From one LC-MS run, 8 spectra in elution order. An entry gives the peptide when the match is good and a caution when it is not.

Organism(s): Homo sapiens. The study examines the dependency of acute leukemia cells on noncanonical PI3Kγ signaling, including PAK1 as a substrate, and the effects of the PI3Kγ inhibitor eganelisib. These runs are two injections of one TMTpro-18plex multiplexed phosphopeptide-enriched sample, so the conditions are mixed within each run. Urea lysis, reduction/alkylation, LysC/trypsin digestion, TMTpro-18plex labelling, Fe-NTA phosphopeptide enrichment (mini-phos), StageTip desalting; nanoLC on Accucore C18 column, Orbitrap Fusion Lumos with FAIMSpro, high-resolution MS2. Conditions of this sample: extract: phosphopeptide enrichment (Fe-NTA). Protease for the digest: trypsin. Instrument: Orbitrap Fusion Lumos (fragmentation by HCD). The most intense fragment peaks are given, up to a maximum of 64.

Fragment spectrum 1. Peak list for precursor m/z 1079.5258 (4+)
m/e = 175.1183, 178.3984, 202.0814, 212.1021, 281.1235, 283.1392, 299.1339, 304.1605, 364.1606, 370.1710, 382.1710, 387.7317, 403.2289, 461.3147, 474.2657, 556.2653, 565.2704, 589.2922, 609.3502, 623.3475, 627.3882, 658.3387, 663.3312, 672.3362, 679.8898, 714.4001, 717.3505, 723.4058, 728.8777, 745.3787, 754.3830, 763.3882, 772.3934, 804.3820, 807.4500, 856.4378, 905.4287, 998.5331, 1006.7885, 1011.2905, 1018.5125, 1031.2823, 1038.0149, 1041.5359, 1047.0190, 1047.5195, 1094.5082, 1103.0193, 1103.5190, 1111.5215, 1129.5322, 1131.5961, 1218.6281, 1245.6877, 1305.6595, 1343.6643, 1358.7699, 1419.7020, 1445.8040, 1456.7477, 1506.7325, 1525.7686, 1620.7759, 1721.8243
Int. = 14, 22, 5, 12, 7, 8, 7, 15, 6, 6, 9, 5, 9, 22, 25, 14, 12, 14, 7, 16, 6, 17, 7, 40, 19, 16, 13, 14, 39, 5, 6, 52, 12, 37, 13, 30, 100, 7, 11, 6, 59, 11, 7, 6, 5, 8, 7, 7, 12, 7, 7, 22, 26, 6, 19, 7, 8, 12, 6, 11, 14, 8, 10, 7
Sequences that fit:
1. (tmtpro)-RPS(ph)FSSTPVISPAPNSTPANSNTNSNSSLITSQDAVER - 0.70
2. (tmtpro)-RPSFSST(ph)PVISPAPNSTPANSNTNSNSSLITSQDAVER - 0.15
3. (tmtpro)-RPSFS(ph)STPVISPAPNSTPANSNTNSNSSLITSQDAVER - 0.10
4. (tmtpro)-RPSFSS(ph)TPVISPAPNSTPANSNTNSNSSLITSQDAVER - 0.05
Fragment matches (first sequence): 905.4287 y8; 1018.5125 y9; 763.3882 b11-H2O(2+); 672.3362 b9(2+); 728.8777 b10(2+); 804.3820 y7; 856.4378 b13(2+); 1218.6281 y11; 474.2657 y4; 1131.5961 y10; 461.3147 b1; 1305.6595 y12; 679.8898 b10-H3PO4(2+); 623.3475 b9-H3PO4(2+); 304.1605 y2; 175.1183 y1; 723.4058 b11-H3PO4(2+); 1506.7325 y14; 589.2922 y5; 717.3505 y6; 807.4500 b13-H3PO4(2+); 565.2704 b7-H2O(2+); 212.1021 int. PN; 1103.5190 y21(2+) M+1; 1419.7020 y13; 772.3934 b11(2+); 1456.7477 b10; 1620.7759 y15; 403.2289 y3; 1525.7686 b11-H2O; 283.1392 int. APN; 1047.5195 b17-NH3(2+); 1358.7699 b10-H3PO4; 281.1235 int. PNS-H2O; 1103.0193 y21(2+); 299.1339 int. PNS; 1094.5082 y21-NH3(2+); 1129.5322 b7-H2O; 1721.8243 y16; 663.3312 b9-H2O(2+); 1343.6643 b9; 627.3882 b3-H3PO4; 1445.8040 b11-H3PO4; 370.1710 int. APNS; 1245.6877 b9-H3PO4; 1047.0190 b17-H2O(2+); 202.0814 int. NS; 387.7317 b4-H3PO4(2+)

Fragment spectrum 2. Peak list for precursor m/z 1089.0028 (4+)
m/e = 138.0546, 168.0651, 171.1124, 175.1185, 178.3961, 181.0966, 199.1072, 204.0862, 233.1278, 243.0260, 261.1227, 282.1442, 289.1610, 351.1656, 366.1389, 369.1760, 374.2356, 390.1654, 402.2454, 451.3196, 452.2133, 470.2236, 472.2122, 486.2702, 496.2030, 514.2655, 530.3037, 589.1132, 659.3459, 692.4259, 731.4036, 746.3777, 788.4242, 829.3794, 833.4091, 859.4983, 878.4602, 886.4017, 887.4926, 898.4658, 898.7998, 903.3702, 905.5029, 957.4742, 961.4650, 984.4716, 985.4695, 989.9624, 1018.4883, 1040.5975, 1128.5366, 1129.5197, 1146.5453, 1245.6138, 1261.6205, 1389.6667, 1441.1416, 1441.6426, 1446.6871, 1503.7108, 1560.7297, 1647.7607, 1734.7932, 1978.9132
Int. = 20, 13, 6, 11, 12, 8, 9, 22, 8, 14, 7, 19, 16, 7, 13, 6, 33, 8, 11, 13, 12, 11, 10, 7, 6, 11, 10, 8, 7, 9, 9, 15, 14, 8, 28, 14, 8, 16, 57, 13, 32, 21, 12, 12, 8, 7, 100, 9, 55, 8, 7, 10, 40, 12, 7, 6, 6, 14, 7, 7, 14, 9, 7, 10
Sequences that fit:
1. (tmtpro)-S(ph)PPYGVPTTSTPYEGPTEEPFSSGGGGSVQGQSSEQLNR - 0.99
Fragment matches: 985.4695 b6; 887.4926 b6-H3PO4; 1018.4883 y9; 1146.5453 y10; 833.4091 y7; 886.4017 b5; 289.1610 y2; 746.3777 y6; 1560.7297 y16; 1441.6426 y28(2+) M+1; 788.4242 b5-H3PO4; 1245.6138 y11; 957.4742 a6; 402.2454 y3; 514.2655 int. PPYGV; 175.1185 y1; 1129.5197 y10-NH3; 530.3037 y4; 1978.9132 y20; 472.2122 b1; 199.1072 int. PT; 1647.7607 y17; 731.4036 b4-H3PO4; 989.9624 y20(2+); 390.1654 int. PYE; 181.0966 int. PT-H2O; 961.4650 y8; 233.1278 int. PY-CO; 829.3794 b4; 1446.6871 y14; 1503.7108 y15; 659.3459 y5; 1128.5366 y10-H2O; 1734.7932 y18; 261.1227 int. PY; 1389.6667 y13; 171.1124 int. PT-CO; 1441.1416 y28(2+)

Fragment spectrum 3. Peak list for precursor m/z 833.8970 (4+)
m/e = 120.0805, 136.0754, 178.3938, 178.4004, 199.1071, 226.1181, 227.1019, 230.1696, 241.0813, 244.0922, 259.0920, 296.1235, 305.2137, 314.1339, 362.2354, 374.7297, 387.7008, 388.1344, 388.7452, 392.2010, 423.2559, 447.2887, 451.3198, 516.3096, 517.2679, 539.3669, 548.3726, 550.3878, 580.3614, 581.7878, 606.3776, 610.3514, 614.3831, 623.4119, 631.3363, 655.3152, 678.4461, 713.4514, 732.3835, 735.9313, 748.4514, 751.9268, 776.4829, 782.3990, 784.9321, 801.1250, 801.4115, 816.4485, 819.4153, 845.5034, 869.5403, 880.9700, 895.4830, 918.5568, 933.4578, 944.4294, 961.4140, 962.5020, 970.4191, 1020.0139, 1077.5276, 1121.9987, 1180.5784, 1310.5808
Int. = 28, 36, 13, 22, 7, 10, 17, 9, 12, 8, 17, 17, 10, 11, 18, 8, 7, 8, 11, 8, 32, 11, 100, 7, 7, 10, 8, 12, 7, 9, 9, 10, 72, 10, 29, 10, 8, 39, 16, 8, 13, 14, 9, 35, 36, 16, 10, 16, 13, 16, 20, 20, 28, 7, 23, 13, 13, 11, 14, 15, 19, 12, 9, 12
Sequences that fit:
1. (tmtpro)-AAYGDLS(ph)SEEEEENEPESLGVVYK(tmtpro) - 0.35
2. (tmtpro)-AAYGDLSS(ph)EEEEENEPESLGVVYK(tmtpro) - 0.30
3. (tmtpro)-GPGDTSNFDDYEEEEIRVS(ph)INEK(tmtpro) picked at isotope +1 - 0.25
Fragment matches (first sequence): 451.3198 y1; 614.3831 y2; 713.4514 y3; 136.0754 Y immonium; 782.3990 b5; 895.4830 b6; 869.5403 y5; 296.1235 int. PES-H2O; 314.1339 int. PES; 447.2887 b2; 305.2137 whole tag; 610.3514 b3; 1180.5784 b9-H3PO4; 388.1344 int. EEE

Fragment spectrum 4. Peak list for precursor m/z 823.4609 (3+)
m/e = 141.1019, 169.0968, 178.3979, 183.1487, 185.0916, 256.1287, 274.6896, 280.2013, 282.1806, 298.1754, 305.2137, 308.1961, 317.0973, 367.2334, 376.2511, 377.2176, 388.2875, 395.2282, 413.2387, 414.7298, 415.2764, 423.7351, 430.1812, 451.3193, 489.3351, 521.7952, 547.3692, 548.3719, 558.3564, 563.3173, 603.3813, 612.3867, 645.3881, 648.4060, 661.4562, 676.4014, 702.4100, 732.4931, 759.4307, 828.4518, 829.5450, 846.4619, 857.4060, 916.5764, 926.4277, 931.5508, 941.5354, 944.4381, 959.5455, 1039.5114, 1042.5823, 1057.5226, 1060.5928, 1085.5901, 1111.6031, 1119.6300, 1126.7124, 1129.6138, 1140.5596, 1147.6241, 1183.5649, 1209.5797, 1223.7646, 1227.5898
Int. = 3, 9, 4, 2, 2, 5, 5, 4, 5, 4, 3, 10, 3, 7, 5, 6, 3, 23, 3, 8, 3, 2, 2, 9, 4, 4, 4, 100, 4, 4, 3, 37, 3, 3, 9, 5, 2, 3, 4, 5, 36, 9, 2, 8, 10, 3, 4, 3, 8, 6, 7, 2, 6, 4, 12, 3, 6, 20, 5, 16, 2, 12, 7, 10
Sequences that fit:
1. (tmtpro)-ALS(ph)SGGSITSPPLSPALPK(tmtpro) - 0.75
2. (tmtpro)-ALSS(ph)GGSITSPPLSPALPK(tmtpro) - 0.25
Fragment matches (first sequence): 548.3719 y2; 612.3867 y9(2+); 829.5450 y5; 395.2282 int. SPPL; 1147.6241 b10-H3PO4; 926.4277 b7-H2O; 308.1961 int. PPL; 1227.5898 b10-H2O; 661.4562 y3; 451.3193 y1; 846.4619 b7-H3PO4; 169.0968 int. PA; 916.5764 y6; 959.5455 b8-H3PO4; 1223.7646 y9; 1039.5114 b8-H2O; 1060.5928 b9-H3PO4; 1126.7124 y8; 376.2511 b1; 1140.5596 b9-H2O; 256.1287 int. SPA; 282.1806 int. PAL; 274.6896 y2(2+); 558.3564 b3-H3PO4; 941.5354 y17-H3PO4(2+); 563.3173 int. PPLSPA; 489.3351 b2; 298.1754 int. PLS; 759.4307 b6-H3PO4; 732.4931 y4; 645.3881 b4-H3PO4; 415.2764 y5(2+); 944.4381 b7; 603.3813 y9-H2O(2+); 141.1019 int. PA-CO; 305.2137 whole tag; 1057.5226 b8; 185.0916 int. SP; 857.4060 b6; 702.4100 b5-H3PO4

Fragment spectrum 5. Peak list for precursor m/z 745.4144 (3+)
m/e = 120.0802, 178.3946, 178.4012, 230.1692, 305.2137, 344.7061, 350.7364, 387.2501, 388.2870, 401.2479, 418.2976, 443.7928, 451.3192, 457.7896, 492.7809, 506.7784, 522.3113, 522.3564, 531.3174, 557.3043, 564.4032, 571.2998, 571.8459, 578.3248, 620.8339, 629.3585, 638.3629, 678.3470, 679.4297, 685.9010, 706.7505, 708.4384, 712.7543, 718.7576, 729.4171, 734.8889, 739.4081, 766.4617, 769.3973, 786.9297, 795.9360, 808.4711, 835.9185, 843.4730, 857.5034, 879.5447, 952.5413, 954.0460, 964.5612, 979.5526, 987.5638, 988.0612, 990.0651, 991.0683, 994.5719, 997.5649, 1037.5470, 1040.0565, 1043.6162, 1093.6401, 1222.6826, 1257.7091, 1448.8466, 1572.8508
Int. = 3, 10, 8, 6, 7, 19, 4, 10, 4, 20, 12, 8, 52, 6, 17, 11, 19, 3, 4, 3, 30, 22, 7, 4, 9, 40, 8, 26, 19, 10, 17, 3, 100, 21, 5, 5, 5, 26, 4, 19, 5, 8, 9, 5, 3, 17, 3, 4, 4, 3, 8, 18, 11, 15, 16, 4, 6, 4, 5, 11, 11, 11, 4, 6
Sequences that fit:
1. (tmtpro)-SRAS(ph)LIEVDLSDLK(tmtpro) - 0.90
2. (tmtpro)-S(ph)RASLIEVDLSDLK(tmtpro) - 0.05
Fragment matches (first sequence): 712.7543 parent-H3PO4(3+); 451.3192 y1; 629.3585 b9-H3PO4(2+); 564.4032 y2; 766.4617 y4; 678.3470 b9(2+); 571.2998 b7(2+); 401.2479 b5-H3PO4(2+); 522.3113 b7-H3PO4(2+); 786.9297 b12-H3PO4(2+); 344.7061 b4-H3PO4(2+); 679.4297 y3; 879.5447 y5; 994.5719 y6; 506.7784 b6(2+); 1093.6401 y7; 1222.6826 y8; 1257.7091 b9-H3PO4; 685.9010 b10-H3PO4(2+); 620.8339 b8(2+); 835.9185 b12(2+); 571.8459 b8-H3PO4(2+); 305.2137 whole tag; 1572.8508 b12-H3PO4; 457.7896 b6-H3PO4(2+); 729.4171 b11-H3PO4(2+); 1043.6162 b7-H3PO4; 739.4081 parent-H2O(3+); 734.8889 b10(2+); 843.4730 b13-H3PO4(2+); 531.3174 b2-NH3; 769.3973 b11-H2O(2+); 1448.8466 y10

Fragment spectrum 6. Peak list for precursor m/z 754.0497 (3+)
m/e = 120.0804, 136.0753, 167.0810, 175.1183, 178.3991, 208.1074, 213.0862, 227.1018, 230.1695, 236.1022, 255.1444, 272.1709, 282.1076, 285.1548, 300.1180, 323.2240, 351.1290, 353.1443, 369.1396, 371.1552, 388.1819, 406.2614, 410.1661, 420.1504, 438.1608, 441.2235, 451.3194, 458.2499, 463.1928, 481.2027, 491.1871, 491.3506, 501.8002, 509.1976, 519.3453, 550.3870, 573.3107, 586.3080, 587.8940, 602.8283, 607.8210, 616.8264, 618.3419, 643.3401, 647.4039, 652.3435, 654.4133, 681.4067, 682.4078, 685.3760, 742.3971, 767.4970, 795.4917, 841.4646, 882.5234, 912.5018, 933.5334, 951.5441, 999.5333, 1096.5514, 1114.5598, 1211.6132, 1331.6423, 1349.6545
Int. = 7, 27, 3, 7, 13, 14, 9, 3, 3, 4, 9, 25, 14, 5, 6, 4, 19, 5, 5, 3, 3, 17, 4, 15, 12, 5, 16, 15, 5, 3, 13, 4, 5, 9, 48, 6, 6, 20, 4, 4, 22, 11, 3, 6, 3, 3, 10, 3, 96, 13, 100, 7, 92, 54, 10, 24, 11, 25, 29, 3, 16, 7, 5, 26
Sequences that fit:
1. (tmtpro)-TIYLSS(ph)PDSAVGVQWPR - 0.98
Fragment matches: 742.3971 y6; 682.4078 b3; 795.4917 b4; 841.4646 y7; 519.3453 b2; 999.5333 y9; 136.0753 Y immonium; 951.5441 b6-H3PO4; 272.1709 y2; 912.5018 y8; 586.3080 y4; 406.2614 b1; 1114.5598 y10; 458.2499 y3; 282.1076 int. PDS-H2O; 685.3760 y5; 654.4133 a3; 882.5234 b5; 255.1444 y2-NH3; 213.0862 int. PD; 175.1183 y1; 767.4970 a4; 1211.6132 y11; 300.1180 int. PDS; 441.2235 y3-NH3; 285.1548 int. GVQ; 491.3506 a2; 371.1552 int. PDSA; 1096.5514 y10-H2O

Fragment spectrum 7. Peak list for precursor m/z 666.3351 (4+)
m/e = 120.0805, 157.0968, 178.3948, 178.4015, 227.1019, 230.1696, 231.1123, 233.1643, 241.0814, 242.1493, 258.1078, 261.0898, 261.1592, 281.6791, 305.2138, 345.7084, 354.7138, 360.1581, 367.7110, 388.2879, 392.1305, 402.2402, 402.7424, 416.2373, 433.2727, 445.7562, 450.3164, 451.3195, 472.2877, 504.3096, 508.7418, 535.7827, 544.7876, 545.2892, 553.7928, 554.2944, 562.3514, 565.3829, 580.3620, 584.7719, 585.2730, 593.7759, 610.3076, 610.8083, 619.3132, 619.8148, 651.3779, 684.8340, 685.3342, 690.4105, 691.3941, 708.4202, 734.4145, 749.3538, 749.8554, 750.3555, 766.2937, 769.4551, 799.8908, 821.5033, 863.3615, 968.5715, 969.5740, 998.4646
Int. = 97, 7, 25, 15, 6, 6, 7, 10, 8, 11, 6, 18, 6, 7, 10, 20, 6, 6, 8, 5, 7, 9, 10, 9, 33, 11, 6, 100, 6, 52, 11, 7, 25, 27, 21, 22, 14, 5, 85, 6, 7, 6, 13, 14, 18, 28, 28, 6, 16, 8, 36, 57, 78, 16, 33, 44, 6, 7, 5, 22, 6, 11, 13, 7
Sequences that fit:
1. (tmtpro)-QAFT(ph)PSSTMMEVFLQEK(tmtpro) - 0.99
Fragment matches: 451.3195 y1; 120.0805 F immonium; 580.3620 y2; 734.4145 b4-H3PO4; 708.4202 y3; 504.3096 b2; 691.3941 y3-NH3; 433.2727 b1; 651.3779 b3; 821.5033 y4; 345.7084 y3-H2O(2+); 261.0898 int. ME; 562.3514 y2-H2O; 969.5740 y5 M+1; 968.5715 y5; 242.1493 int. LQ; 305.2138 whole tag; 402.7424 y4-NH3(2+); 233.1643 int. FL-CO; 690.4105 y3-H2O; 281.6791 y2-H2O(2+); 392.1305 int. MME; 998.4646 b6-H2O; 261.1592 int. FL; 360.1581 int. MEV; 354.7138 y3(2+); 258.1078 int. QE

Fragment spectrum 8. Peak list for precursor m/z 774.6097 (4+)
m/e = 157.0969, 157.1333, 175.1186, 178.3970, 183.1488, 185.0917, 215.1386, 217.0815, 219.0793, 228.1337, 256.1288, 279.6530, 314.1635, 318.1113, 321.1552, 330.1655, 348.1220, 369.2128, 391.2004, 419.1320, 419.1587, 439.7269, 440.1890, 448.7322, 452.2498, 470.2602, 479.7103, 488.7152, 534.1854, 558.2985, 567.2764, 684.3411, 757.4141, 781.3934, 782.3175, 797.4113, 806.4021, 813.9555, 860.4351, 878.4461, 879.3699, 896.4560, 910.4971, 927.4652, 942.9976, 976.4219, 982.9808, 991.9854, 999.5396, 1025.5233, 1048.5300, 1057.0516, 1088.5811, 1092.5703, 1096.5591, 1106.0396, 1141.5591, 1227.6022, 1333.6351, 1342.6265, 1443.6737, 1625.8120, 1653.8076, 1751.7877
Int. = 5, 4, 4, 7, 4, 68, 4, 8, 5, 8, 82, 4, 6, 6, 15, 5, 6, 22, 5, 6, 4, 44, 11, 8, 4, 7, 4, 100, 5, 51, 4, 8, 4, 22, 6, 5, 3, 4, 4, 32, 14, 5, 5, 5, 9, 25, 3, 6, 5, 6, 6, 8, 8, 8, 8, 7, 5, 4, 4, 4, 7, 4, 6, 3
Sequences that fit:
1. (ac)-AAAITDMADLEELSRLS(ph)PLPPGS(ph)PGSAAR - 0.85
2. (ac)-AAAITDMADLEELS(ph)RLSPLPPGS(ph)PGSAAR - 0.15
Fragment matches (first sequence): 488.7152 y10(2+); 256.1288 b3; 185.0917 b2; 558.2985 y6; 439.7269 y10-H3PO4(2+); 878.4461 y10-H3PO4; 976.4219 y10; 369.2128 b4; 781.3934 y9-H3PO4; 879.3699 y9; 440.1890 y9(2+); 217.0815 int. TD; 684.3411 y8-H3PO4; 1088.5811 y12-H3PO4; 228.1337 a3; 1106.0396 y21-H3PO4(2+); 470.2602 b5; 314.1635 y7-H3PO4(2+); 318.1113 int. DMA; 348.1220 int. TDM; 1048.5300 y20-H3PO4(2+); 991.9854 y19-H3PO4(2+); 782.3175 y8; 419.1320 int. PPGS(ph); 157.0969 a2; 391.2004 y9-H3PO4(2+); 330.1655 int. ITD; 1141.5591 y22-H3PO4(2+); 927.4652 y18-H3PO4(2+); 479.7103 y10-H2O(2+); 419.1587 int. TDMA; 175.1186 y1; 279.6530 y6(2+); 452.2498 b5-H2O; 215.1386 int. IT; 567.2764 b6-H2O